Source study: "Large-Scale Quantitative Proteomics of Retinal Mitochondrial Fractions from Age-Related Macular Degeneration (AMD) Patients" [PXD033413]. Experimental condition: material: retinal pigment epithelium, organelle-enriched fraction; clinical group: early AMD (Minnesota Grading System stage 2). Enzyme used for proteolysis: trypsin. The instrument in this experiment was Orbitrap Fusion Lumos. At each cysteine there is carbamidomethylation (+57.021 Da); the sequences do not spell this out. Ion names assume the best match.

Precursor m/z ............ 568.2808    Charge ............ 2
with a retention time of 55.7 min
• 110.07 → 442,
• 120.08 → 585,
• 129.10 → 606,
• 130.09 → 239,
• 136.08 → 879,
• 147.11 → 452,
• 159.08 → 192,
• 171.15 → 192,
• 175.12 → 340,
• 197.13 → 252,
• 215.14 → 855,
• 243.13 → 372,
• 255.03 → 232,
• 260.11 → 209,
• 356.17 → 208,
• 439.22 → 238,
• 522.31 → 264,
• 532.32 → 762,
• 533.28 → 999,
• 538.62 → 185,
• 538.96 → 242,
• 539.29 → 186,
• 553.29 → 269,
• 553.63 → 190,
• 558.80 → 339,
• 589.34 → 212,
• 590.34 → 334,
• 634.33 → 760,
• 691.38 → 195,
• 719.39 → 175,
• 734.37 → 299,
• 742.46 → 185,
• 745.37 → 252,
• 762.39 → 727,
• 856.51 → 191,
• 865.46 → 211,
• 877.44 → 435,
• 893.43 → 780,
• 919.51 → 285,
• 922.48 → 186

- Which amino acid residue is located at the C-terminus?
  Arginine (R)

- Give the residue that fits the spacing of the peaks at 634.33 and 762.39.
  The step is 128.06; glutamine (Q) has residue mass 128.06 and matches it.

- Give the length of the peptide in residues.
  9 residues long.

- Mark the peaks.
  175.12 is y1; 533.28 is y4; 634.33 is y5; 762.39 is y6; 893.43 is y7; 243.13 is b2; 356.17 is b3-H2O; 215.14 is a2; 120.08 is immonium F

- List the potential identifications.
  ELMQTPNFR
Confidence: firm, 99%

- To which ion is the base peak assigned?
  The signal at m/z 533.28 is annotated y4: the last 4 residues (PNFR), charge 1+.